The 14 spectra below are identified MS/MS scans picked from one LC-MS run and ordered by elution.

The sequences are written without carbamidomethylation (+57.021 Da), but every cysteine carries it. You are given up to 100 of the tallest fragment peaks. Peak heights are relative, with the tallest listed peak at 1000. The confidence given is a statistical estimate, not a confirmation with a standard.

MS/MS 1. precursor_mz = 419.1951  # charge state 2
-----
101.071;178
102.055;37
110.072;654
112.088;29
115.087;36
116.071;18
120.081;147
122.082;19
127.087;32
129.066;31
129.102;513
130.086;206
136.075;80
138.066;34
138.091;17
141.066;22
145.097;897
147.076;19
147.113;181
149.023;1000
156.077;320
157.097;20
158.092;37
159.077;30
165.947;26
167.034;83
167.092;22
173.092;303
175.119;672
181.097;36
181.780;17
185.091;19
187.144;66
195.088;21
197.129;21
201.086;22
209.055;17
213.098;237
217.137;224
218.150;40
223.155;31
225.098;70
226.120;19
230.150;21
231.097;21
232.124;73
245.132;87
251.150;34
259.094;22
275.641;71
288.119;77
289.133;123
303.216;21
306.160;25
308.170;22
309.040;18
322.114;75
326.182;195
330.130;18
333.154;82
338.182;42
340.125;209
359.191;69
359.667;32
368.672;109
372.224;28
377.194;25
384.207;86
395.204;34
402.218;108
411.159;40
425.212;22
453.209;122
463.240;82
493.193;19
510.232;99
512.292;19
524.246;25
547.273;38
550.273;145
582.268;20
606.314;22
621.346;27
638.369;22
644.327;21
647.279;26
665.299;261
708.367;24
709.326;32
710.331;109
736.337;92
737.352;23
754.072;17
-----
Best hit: TADSHLGH
How sure: high
Peak assignments:
imm H 110.072
y1-18 138.066
a2 145.097
y1 156.077
b2 173.092
y2-18 195.088
y2 213.098
y4^2 232.124
y5^2 275.641
b3 288.119
y3-18 308.170
int. DSH-18 322.114
y3 326.182
y6^2 333.154
int. SHL 338.182
int. DSH 340.125
y7-18^2 359.667
y7^2 368.672
int. SHLG 395.204
int. ADSH 411.159
int. DSHL 453.209
y4 463.240
y5 550.273
y6 665.299
y7 736.337

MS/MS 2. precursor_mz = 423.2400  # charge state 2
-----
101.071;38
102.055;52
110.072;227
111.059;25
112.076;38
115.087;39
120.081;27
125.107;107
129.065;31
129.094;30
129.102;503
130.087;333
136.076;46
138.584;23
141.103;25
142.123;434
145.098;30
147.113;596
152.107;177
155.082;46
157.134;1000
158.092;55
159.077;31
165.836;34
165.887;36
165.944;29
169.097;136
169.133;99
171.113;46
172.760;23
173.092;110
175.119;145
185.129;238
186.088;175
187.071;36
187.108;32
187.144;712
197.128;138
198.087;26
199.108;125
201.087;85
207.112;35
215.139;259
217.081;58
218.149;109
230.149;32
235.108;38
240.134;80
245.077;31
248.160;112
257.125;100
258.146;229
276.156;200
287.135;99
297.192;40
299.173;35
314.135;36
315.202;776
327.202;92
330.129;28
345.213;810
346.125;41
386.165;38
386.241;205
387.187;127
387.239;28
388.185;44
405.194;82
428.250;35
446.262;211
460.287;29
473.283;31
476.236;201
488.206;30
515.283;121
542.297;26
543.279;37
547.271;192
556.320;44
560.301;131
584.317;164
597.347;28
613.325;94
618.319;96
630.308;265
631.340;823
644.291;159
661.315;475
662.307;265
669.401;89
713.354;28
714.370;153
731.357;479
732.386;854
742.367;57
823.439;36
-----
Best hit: LTANTPTK
How sure: high
Peak assignments:
y1-18 129.102
y1-17 130.087
y1 147.113
a2 187.144
b2-18 197.128
b2 215.139
y2-18 230.149
y2 248.160
int. TAN 287.135
y3-18 327.202
y3 345.213
int. TANT 388.185
y4-18 428.250
y4 446.262
y5-18 542.297
y5-17 543.279
y5 560.301
y6-18 613.325
y6 631.340
y7-18 714.370
y7 732.386

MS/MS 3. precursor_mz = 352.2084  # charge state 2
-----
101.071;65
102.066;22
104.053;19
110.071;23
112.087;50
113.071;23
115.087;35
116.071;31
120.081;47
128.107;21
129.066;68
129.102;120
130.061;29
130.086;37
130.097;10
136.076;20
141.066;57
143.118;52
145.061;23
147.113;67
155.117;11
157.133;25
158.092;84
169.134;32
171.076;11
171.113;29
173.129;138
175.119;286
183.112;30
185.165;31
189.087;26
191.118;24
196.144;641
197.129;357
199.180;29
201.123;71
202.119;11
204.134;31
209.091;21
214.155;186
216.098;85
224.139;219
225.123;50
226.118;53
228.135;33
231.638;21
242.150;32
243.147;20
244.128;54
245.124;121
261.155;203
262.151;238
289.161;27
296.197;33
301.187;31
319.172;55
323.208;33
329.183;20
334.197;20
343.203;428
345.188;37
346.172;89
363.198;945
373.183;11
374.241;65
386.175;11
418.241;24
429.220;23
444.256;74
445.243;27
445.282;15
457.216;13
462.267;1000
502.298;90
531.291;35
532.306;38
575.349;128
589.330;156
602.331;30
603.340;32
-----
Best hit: LSGAINK isolated at M+1
How sure: fairly high
Peak assignments:
y1-18 129.102
y1-17 130.086
y1 147.113
a2 173.129
b2-18 183.112
b2 201.123
y2-18 243.147
y2-17 244.128
y2 261.155
a4 301.187
b4 329.183
y3 374.241
y5 502.298
y6 589.330

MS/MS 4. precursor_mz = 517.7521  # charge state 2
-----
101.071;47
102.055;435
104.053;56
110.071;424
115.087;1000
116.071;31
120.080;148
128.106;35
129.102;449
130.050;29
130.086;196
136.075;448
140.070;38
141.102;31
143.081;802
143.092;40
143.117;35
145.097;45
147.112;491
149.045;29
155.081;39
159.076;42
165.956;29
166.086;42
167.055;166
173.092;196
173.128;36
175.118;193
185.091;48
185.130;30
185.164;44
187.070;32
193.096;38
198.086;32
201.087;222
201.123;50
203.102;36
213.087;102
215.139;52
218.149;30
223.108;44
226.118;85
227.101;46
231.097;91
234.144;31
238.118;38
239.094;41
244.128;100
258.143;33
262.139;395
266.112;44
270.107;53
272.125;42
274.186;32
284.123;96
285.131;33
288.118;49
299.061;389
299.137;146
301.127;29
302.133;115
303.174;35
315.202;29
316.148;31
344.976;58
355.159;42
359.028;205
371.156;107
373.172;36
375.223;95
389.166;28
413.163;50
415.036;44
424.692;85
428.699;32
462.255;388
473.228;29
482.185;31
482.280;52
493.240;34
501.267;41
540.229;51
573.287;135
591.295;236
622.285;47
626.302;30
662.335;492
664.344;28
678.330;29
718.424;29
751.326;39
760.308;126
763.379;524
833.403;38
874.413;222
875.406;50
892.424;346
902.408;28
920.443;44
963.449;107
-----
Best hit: AAETAESIDK
How sure: high
Peak assignments:
imm E 102.055
a2 115.087
y1-18 129.102
y1-17 130.086
b2 143.081
int. TA-28 145.097
y1 147.112
int. TA-18 155.081
int. TA 173.092
int. SI-28 173.128
int. AE 201.087
int. SI 201.123
int. ET-28 203.102
int. ET-18 213.087
int. ET 231.097
a3 244.128
y2 262.139
int. AES-18 270.107
b3 272.125
int. AET-18 284.123
int. AES 288.118
int. AET 302.133
int. SID 316.148
b4-18 355.159
b4 373.172
y3 375.223
int. TAES 389.166
y4 462.255
y9-18^2 473.228
y5-18 573.287
y5 591.295
y6 662.335
y7 763.379
y8-18 874.413
y8-17 875.406
y8 892.424
y9 963.449

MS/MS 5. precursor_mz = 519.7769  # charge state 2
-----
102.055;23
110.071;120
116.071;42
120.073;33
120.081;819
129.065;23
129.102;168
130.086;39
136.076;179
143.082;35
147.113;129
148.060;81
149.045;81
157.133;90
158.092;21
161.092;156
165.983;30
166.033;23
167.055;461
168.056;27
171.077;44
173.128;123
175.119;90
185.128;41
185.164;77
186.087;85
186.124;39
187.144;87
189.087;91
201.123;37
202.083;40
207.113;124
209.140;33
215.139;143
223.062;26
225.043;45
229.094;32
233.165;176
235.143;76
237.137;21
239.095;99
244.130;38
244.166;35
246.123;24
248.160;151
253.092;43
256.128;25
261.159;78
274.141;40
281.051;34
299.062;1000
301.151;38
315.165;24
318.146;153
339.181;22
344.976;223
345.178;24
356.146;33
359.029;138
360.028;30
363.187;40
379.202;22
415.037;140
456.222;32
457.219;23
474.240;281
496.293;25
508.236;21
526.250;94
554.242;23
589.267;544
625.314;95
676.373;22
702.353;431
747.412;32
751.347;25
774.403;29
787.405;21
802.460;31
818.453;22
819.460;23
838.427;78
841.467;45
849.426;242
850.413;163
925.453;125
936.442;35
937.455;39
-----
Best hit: ISNVVYDTK
How sure: fairly high
Peak assignments:
y1-18 129.102
y1-17 130.086
imm Y 136.076
y1 147.113
a2 173.128
b2 201.123
y2 248.160
b3 315.165
y3-18 345.178
y3 363.187
y4-18 508.236
y4 526.250
y5 625.314
b6 676.373
y7 838.427
y8 925.453

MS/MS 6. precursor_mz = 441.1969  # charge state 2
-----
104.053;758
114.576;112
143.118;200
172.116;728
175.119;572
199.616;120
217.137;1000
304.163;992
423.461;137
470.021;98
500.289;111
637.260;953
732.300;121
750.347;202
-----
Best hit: MLSMDER
How sure: high
Peak assignments:
imm M 104.053
y1 175.119
a2 217.137
y2 304.163
y5 637.260
y6 750.347

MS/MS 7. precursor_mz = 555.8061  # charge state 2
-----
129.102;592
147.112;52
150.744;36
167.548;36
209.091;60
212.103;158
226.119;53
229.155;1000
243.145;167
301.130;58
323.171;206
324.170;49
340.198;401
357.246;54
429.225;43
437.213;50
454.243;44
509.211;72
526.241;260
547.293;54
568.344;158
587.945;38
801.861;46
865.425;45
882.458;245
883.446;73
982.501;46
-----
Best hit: KNWNPNKPL
How sure: high
Peak assignments:
int. NP 212.103
b2-17 226.119
y2 229.155
b2 243.145
int. NW 301.130
int. PNK 340.198
y3 357.246
b3 429.225
int. NPNK 454.243
b4-17 526.241
prec-17^2 547.293
y5 568.344
b7-17 865.425
b7 882.458
y8 982.501

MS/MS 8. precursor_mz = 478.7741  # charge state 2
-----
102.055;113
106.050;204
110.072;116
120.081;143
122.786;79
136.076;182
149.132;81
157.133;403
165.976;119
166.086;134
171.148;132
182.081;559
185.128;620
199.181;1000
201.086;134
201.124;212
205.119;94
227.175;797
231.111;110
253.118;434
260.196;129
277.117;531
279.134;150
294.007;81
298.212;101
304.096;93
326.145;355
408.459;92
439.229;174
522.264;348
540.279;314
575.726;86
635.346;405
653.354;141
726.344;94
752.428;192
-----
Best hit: TSHITIVVS
How sure: high
Peak assignments:
y1 106.050
imm H 110.072
y2 205.119
b3 326.145
b4 439.229
b5-18 522.264
b5 540.279
b6-18 635.346
b6 653.354
b7 752.428

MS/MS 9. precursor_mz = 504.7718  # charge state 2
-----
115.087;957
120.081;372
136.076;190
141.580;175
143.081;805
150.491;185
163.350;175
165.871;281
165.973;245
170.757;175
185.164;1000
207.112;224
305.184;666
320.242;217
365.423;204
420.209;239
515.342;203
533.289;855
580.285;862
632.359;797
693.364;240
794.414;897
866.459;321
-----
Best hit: AASFVLDGTK
How sure: high
Peak assignments:
a2 115.087
imm F 120.081
b2 143.081
y3 305.184
y4 420.209
y5 533.289
y6 632.359
y8 866.459

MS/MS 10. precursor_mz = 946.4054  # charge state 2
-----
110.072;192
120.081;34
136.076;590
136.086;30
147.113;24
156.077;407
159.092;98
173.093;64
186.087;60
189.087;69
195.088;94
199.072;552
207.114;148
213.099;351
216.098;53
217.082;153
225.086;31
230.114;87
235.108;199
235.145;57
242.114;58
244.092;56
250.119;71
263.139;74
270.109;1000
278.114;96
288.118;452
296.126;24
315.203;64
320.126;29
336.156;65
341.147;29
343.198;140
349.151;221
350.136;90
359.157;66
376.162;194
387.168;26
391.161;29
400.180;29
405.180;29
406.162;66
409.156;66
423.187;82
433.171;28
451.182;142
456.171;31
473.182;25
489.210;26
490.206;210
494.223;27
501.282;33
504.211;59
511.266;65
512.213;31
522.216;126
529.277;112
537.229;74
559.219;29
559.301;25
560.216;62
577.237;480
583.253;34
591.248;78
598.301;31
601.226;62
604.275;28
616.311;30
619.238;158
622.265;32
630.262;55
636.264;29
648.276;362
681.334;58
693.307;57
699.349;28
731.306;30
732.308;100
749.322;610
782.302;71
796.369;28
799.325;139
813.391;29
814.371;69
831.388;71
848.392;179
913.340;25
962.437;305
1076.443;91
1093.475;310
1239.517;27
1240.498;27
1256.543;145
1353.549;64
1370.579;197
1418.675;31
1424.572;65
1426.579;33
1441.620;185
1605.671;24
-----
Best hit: DTAYANYMNVTASNYGH
How sure: fairly high
Peak assignments:
imm H 110.072
imm Y 136.076
y1 156.077
int. TA 173.093
int. AN 186.087
a2 189.087
y2-18 195.088
b2-18 199.072
int. AY-28 207.114
y2 213.099
b2 217.082
int. AY 235.108
int. NY-28 250.119
b3-18 270.109
int. NY 278.114
b3 288.118
int. TAY 336.156
int. YAN 349.151
y3 376.162
int. NYM 409.156
a4 423.187
b4-18 433.171
b4 451.182
y4-17 473.182
y4 490.206
a5 494.223
b5-18 504.211
int. YANY 512.213
b5 522.216
y5-17 560.216
y5 577.237
b6-17 619.238
y6-18 630.262
b6 636.264
y6 648.276
y7-18 731.306
y7 749.322
b7-17 782.302
b7 799.325
y8 848.392
b8-17 913.340
y9 962.437
y10-17 1076.443
y10 1093.475
y11-17 1239.517
y11 1256.543
y12-17 1353.549
y12 1370.579
y13 1441.620

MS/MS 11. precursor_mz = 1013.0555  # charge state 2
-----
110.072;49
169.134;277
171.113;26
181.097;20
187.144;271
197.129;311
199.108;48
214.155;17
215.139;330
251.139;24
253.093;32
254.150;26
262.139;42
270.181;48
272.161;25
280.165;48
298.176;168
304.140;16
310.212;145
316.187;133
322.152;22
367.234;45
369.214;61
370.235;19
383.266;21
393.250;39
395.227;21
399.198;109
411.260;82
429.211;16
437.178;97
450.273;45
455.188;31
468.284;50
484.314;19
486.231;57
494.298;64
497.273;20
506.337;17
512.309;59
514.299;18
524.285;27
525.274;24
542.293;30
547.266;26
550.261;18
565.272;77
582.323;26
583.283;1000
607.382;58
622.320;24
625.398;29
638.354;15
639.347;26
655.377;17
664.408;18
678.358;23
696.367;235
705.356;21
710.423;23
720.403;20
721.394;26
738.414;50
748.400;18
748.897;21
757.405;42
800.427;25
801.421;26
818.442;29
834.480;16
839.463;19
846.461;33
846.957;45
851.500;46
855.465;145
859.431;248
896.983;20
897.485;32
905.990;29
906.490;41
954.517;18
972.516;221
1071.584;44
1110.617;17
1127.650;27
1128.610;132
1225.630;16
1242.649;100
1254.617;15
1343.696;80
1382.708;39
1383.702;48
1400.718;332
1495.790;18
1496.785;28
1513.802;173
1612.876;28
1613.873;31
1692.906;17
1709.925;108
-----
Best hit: TLTPVLGTNGVIYLPSHDK
How sure: high
Peak assignments:
imm H 110.072
int. LG 171.113
int. TP-18 181.097
a2 187.144
b2-18 197.129
int. TP 199.108
b2 215.139
int. HD 253.093
int. LGT-18 254.150
y2 262.139
int. VLG 270.181
int. LGT 272.161
b3-18 298.176
int. PSH-18 304.140
int. PVL 310.212
b3 316.187
int. PSH 322.152
int. PVLG 367.234
b4-18 395.227
y3 399.198
int. LTPV 411.260
int. PSHD 437.178
int. PVLGT 468.284
a5 484.314
y4 486.231
b5-18 494.298
b5 512.309
y5-18 565.272
int. PVLGTN 582.323
y5 583.283
b6-18 607.382
b6 625.398
b7-18 664.408
y6-18 678.358
y6 696.367
y14-18^2 748.400
y14-17^2 748.897
y14^2 757.405
y16-18^2 846.461
y16-17^2 846.957
y16^2 855.465
y7 859.431
y17-18^2 896.983
y17-18^2+i 897.485
y17^2 905.990
y17^2+i 906.490
y8 972.516
y9 1071.584
y10 1128.610
y11-17 1225.630
y11 1242.649
y12 1343.696
y13-18 1382.708
y13-17 1383.702
y13 1400.718
y14-18 1495.790
y14-17 1496.785
y14 1513.802
y15 1612.876
y15+i 1613.873
y16-17 1692.906
y16 1709.925

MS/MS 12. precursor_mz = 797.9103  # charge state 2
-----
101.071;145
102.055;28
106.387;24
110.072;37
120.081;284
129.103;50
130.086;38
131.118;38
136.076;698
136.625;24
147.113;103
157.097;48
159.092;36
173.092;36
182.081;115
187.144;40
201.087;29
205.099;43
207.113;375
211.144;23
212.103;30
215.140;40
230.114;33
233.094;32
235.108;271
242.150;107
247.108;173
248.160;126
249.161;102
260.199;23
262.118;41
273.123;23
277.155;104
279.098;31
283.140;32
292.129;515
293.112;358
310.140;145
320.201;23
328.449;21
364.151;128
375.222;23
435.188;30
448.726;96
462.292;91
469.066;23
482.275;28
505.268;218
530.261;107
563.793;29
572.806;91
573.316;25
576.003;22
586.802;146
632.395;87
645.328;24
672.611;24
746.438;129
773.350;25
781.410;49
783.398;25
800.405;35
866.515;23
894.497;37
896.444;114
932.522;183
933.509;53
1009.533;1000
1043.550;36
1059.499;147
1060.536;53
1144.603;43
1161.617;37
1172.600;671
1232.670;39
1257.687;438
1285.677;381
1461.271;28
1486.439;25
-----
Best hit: LPDRPTTLDYIQY
How sure: high
Peak assignments:
imm Q 101.071
imm Y 136.076
y1 182.081
int. TL-28 187.144
b2 211.144
int. TL 215.140
int. IQ 242.150
int. YI-28 249.161
int. YI 277.155
int. DY 279.098
y2-18 292.129
y2-17 293.112
y2 310.140
b4 482.275
b9^2 505.268
b10^2 586.802
b7 781.410
a8 866.515
b8 894.497
b9 1009.533
a10 1144.603
b10 1172.600
a11 1257.687
b11 1285.677

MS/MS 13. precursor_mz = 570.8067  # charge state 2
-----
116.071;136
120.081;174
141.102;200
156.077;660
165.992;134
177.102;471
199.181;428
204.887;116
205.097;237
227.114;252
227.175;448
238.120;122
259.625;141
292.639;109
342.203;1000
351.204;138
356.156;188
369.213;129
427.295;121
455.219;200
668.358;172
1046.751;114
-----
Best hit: GFIPASLVEAH
How sure: high
Peak assignments:
imm F 120.081
y1 156.077
a2 177.102
b2 205.097
y2 227.114
int. LVE 342.203
y3 356.156
int. IPAS 369.213

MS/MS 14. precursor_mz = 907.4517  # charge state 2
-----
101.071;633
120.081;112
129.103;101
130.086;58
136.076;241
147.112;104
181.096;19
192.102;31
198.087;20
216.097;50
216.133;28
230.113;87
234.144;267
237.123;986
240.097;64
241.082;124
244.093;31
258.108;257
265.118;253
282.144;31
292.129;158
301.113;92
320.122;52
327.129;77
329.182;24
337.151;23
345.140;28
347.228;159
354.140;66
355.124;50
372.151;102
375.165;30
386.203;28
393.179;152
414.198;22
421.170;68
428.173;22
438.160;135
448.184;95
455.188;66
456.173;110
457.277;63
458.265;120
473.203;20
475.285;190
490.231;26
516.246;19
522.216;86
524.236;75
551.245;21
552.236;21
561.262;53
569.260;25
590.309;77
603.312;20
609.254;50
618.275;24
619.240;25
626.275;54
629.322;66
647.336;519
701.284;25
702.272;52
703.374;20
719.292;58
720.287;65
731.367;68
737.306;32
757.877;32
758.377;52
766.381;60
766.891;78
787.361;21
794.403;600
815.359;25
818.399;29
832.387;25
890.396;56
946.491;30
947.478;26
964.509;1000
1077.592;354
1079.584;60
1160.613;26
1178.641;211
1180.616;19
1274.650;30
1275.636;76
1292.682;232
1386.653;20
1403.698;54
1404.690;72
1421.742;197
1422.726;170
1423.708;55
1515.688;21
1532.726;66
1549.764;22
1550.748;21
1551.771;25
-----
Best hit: TYQENTLGLFGDQLSK
How sure: high
Peak assignments:
imm Q 101.071
imm F 120.081
y1-18 129.103
y1-17 130.086
imm Y 136.076
y1 147.112
int. NT-18 198.087
int. NT 216.097
y2-18 216.133
int. QE-28 230.113
y2 234.144
a2 237.123
int. QE-18 240.097
int. EN 244.093
int. QE 258.108
b2 265.118
int. YQ 292.129
int. GDQ 301.113
int. FGD 320.122
int. ENT-18 327.129
int. NTL 329.182
int. ENT 345.140
y3 347.228
int. QEN-18 354.140
int. QEN 372.151
b3-18 375.165
int. NTLG 386.203
b3 393.179
int. GDQL 414.198
int. YQE 421.170
int. FGDQ 448.184
y4-18 457.277
y4-17 458.265
y4 475.285
b4 522.216
y5 590.309
b5-17 619.240
y6-18 629.322
y6 647.336
b6-18 719.292
b6-17 720.287
b6 737.306
y7 794.403
b7-18 832.387
b8-17 890.396
y9-18 946.491
y9-17 947.478
y9 964.509
y10 1077.592
y11 1178.641
y12 1292.682
y13-17 1404.690

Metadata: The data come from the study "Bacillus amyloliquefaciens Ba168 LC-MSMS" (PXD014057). The sample analysed here came from Bacillus amyloliquefaciens. Culture supernatant proteins precipitated with ammonium sulfate, FASP digestion with trypsin, C18 desalting; nanoLC-MS/MS on C18 (60 min gradient) with Q Exactive, positive mode, data-dependent top10 HCD. Conditions of this sample: strain: Ba168 (CGMCC 6462); material: culture supernatant proteins; medium: inorganic nitrogen medium (glucose, ammonium sulfate); time: 72 h; extract: ammonium sulfate precipitate, tryptic digest. The peptides result from digestion with trypsin. MS instrument: Q Exactive.